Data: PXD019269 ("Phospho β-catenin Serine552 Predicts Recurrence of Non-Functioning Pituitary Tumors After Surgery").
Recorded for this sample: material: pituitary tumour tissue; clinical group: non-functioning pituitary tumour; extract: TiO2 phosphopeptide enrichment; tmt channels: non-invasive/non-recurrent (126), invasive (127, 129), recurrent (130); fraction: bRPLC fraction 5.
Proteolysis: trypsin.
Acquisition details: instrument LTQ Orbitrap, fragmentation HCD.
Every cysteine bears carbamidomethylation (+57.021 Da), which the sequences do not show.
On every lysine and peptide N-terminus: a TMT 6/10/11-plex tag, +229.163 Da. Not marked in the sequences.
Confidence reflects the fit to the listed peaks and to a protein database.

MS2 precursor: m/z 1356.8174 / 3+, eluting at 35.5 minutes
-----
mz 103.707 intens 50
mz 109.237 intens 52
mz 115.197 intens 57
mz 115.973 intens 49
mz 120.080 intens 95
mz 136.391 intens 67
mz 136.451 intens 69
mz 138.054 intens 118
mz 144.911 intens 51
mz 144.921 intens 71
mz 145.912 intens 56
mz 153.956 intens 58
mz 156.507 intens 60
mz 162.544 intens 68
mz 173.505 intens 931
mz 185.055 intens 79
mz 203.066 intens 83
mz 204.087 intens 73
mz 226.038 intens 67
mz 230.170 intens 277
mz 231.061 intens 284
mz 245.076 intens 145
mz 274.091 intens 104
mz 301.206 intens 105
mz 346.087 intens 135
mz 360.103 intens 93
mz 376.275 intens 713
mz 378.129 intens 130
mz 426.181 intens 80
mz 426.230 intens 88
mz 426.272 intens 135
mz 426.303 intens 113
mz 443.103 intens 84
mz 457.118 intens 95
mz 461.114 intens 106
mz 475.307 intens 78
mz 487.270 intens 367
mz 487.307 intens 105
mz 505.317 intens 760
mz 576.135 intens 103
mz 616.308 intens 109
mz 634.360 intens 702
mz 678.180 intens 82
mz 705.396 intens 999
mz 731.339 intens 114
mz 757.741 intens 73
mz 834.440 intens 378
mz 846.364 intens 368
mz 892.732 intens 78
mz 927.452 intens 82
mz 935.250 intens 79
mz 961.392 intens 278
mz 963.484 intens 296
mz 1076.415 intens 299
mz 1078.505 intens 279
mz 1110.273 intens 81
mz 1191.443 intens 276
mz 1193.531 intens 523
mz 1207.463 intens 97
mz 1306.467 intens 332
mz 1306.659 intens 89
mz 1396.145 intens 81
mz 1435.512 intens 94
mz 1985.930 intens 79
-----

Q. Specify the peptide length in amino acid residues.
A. Length: 31 residues.

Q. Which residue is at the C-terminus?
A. Lysine, written K.

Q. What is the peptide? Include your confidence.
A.
1) AADEDDDDDDEEDDDEDDDDDDFDDEEAEEK | 99%

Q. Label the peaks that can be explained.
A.
y1	376.28
y2	505.32
y3	634.36
y4	705.40
y5	834.44
y6	963.48
y7	1078.51
y8	1193.53
b1	301.21
b3	487.27
b4	616.31
b5	731.34
b6	846.36
b7	961.39
b8	1076.42
b9	1191.44
b10	1306.47
b11	1435.51
y2-18	487.31
internal-DD-28	203.07
internal-DD	231.06
internal-DE	245.08
internal-DDD	346.09
internal-DED	360.10
internal-DDF	378.13
internal-DDDD	461.11
immonium F	120.08
cleaved tag	230.17

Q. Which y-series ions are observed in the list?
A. y1, y2, y3, y4, y5, y6, y7 and y8.

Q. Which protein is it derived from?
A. Nucleophosmin (NPM1, P06748), residues 159 to 189.